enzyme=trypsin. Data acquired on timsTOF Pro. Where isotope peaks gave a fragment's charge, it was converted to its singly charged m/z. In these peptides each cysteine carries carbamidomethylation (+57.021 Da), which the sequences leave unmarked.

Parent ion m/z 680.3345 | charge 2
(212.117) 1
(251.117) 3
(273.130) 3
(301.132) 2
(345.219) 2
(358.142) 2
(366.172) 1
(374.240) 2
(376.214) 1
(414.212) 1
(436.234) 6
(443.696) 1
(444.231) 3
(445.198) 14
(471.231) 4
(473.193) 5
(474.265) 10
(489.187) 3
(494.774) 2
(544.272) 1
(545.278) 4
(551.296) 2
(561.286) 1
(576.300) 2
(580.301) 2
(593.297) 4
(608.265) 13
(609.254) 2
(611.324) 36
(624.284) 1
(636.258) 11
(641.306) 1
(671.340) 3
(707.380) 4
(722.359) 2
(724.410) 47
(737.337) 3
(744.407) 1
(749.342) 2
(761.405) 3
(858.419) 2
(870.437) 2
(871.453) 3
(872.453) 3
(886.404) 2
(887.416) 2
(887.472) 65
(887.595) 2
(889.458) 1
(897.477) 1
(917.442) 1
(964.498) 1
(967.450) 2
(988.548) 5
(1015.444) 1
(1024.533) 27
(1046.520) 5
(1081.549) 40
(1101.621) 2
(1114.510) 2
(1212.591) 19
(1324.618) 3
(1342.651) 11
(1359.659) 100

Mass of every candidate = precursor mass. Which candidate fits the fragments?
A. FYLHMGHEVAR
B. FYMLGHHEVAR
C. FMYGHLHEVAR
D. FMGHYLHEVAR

Chosen: D (FMGHYLHEVAR). Matching b and y ions: 9 for A, 8 for B, 11 for C and 14 for D.

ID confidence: 0.99
Fragment assignments:
m/z 345.22: y3
m/z 474.27: y4
m/z 611.32: y5
m/z 724.41: y6
m/z 887.47: y7
m/z 1024.53: y8
m/z 1081.55: y9
m/z 1212.59: y10
m/z 473.19: b4
m/z 636.26: b5
m/z 749.34: b6
m/z 886.40: b7
m/z 1015.44: b8
m/z 1114.51: b9
m/z 707.38: y6-NH3
m/z 870.44: y7-NH3
m/z 366.17: b6-H2O++
m/z 251.12: a2
m/z 445.20: a4
m/z 608.27: a5
m/z 1359.66: precursor
m/z 414.21: int HYL
m/z 471.23: int GHYL
m/z 489.19: int MGHY